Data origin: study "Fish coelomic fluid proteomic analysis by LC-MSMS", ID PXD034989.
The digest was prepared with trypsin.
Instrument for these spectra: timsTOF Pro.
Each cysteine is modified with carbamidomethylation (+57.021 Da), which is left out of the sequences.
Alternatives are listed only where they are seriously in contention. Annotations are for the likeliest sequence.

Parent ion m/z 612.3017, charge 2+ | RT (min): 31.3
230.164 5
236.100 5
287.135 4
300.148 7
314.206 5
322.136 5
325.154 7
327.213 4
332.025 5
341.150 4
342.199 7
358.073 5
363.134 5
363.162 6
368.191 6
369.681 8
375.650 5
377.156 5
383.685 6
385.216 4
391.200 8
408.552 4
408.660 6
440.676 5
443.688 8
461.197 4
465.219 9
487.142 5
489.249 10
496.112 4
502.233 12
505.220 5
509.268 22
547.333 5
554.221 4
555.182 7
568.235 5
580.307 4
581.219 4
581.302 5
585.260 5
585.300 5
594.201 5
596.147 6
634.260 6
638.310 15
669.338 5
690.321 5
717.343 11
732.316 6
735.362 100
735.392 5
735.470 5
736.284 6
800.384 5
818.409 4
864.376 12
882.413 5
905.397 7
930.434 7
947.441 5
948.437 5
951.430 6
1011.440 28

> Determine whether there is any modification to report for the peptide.
The answer is yes: oxidation on M4.

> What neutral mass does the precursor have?
In daltons, 1222.589, from (m/z − 1.00728) × 2.

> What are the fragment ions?
y4 509.268, y5 +E 638.310, y6 +P 735.362, y6++ 368.191, y8 +EM(ox) 1011.440, b3 +LVE 342.199, y6-H2O 717.343, y7-H2O 864.376, y8-CH4SO 947.441, a3 314.206, int. FQS 363.162, y8-CH4SO isotope 948.437

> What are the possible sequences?
LVEM(ox)PEFQSK (confidence 0.99)

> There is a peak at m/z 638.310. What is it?
Peak at m/z 638.310, assigned y5: the last 5 residues (EFQSK), charge 1+.

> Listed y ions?
y4, y5, y6 and y8.